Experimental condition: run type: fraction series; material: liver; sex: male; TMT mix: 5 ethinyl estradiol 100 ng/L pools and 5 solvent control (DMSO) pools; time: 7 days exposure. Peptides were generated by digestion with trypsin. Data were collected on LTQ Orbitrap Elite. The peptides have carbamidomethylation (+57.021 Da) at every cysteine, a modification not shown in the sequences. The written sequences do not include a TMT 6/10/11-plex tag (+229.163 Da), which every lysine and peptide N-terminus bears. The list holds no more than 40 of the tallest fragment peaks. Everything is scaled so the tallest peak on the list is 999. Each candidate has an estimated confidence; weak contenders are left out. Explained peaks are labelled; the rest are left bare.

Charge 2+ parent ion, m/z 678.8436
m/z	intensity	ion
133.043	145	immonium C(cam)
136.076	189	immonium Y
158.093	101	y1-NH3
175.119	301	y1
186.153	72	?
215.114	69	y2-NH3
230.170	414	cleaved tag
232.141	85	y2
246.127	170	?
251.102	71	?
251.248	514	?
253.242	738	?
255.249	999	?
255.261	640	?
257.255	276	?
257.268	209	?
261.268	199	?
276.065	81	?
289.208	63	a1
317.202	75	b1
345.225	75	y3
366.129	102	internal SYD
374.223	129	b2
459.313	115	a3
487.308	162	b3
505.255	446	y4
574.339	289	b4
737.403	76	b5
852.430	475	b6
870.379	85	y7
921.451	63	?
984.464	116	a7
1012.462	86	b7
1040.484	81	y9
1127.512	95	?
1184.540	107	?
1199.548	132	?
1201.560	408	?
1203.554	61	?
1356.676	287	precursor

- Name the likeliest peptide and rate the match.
  SGLSYDCIGR (almost certain)

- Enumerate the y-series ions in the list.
  y1, y2, y3, y4, y7 and y9.

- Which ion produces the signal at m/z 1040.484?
  What appears at m/z 1040.484 is y9, namely the last 9 residues (GLSYDCIGR), charge 1+.